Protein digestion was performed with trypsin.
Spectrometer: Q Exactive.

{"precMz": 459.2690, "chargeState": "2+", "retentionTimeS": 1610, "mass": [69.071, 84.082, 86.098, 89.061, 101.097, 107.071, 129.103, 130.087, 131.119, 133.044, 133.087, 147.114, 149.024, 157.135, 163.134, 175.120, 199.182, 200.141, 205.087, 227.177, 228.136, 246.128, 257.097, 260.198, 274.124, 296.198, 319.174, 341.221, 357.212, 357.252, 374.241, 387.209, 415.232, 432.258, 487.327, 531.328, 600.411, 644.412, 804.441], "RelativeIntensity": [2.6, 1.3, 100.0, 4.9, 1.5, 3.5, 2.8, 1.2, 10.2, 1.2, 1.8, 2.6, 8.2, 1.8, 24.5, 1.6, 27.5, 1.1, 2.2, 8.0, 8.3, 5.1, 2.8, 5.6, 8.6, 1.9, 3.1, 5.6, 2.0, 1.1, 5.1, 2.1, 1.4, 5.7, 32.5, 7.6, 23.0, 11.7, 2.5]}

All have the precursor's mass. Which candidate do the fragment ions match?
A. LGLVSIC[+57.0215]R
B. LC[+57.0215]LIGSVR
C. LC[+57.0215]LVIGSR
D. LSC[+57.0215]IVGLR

The answer is C.

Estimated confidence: secure
Ion assignments: immonium L/I (86.098) | y6 (644.412) | b2 (274.124) | y5 (531.328) | y4 (432.258) | a2 (246.128) | y3 (319.174) | y7 (804.441) | b3 (387.209) | VIGS internal (357.212) | y1 (175.120) | y4-NH3 (415.232) | immonium C(cam) (133.044)